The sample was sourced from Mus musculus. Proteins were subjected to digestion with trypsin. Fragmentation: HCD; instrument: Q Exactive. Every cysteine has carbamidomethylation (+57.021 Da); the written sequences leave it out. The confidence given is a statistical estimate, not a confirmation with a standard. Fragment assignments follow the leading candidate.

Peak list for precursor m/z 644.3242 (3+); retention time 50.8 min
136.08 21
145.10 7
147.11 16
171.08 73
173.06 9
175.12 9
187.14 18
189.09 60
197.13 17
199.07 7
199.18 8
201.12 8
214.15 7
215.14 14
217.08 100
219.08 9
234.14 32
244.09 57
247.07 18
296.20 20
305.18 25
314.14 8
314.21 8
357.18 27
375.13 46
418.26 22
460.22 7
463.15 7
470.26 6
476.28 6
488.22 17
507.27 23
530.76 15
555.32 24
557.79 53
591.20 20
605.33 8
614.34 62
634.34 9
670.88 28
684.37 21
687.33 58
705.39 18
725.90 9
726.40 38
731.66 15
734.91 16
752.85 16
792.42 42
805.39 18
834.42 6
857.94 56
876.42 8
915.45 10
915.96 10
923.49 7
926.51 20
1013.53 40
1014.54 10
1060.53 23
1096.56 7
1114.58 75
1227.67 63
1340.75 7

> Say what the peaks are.
- y1, 147.11
- y2, 234.14
- y3, 305.18
- y4, 418.26
- y5, 555.32
- y6, 684.37
- y7, 926.51
- y8, 1013.53
- y8(2+), 507.27
- y9, 1114.58
- y9(2+), 557.79
- y10, 1227.67
- y10(2+), 614.34
- y11, 1340.75
- y11(2+), 670.88
- y12(2+), 734.91
- y13(2+), 792.42
- y14(2+), 857.94
- y15(2+), 915.45
- b2, 217.08
- b4, 463.15
- b5, 591.20
- y4-17(2+), 201.12
- y9-18, 1096.56
- y10-18(2+), 605.33
- y12-18(2+), 725.90
- y12-17(2+), 726.40
- b2-18, 199.07
- b13-17(2+), 805.39
- a2, 189.09
- IT-28 internal, 187.14
- IT-18 internal, 197.13
- IT internal, 215.14
- DM-28 internal, 219.08
- DQ internal, 244.09
- DM internal, 247.07
- DQI internal, 357.18
- MDQ internal, 375.13
- DQII internal, 470.26
- MDQI internal, 488.22

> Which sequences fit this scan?
TDMDQIITSK(gg)EHLASK
Certainty: confident, 99%

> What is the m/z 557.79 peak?
Identity of m/z 557.79: y9(2+) - the last 9 residues (TSKEHLASK), charge 2+.

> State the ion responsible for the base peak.
That peak, m/z 217.08, is b2: the first 2 residues (TD), charge 1+.